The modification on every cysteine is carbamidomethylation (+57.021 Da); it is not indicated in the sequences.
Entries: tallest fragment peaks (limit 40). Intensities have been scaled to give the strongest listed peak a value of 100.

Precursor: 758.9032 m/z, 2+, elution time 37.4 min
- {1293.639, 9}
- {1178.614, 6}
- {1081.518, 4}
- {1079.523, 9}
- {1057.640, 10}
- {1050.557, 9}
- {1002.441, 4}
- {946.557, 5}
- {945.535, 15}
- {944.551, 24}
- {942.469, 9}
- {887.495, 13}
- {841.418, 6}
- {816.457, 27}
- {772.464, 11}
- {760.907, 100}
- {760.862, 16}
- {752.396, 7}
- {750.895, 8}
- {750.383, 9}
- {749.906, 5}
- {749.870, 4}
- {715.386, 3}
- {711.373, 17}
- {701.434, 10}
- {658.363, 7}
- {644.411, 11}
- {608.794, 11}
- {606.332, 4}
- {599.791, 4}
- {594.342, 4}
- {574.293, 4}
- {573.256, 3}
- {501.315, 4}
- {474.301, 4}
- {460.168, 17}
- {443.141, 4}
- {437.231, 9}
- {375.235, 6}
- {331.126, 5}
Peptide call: SNEEIKDTVNLVR
Est. probability: 99%
Error: +1.7 ppm
Matched intensity: 29%
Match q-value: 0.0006
Precursor neutral mass: 1515.792 Da
Residues the ladder does not order: T8-V9, N10-R13
Labelled peaks:
y4: 501.315
y6 +TV: 701.434
y7 +D: 816.457
y8 +K: 944.551
y9 +I: 1057.640
y11²⁺ +EE: 658.363
y12²⁺ +N: 715.386
b3 +SNE: 331.126
b4 +E: 460.168
b5 +I: 573.256
b4-NH3: 443.141
parent-H2O²⁺: 749.906
parent-NH3²⁺: 750.383

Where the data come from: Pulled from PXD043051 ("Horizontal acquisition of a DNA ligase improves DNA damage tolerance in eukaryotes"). The specimen is from Adineta vaga. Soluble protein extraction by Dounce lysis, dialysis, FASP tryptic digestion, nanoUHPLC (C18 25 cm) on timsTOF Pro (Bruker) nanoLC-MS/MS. Enzyme: trypsin. The measurements were made on timsTOF Pro.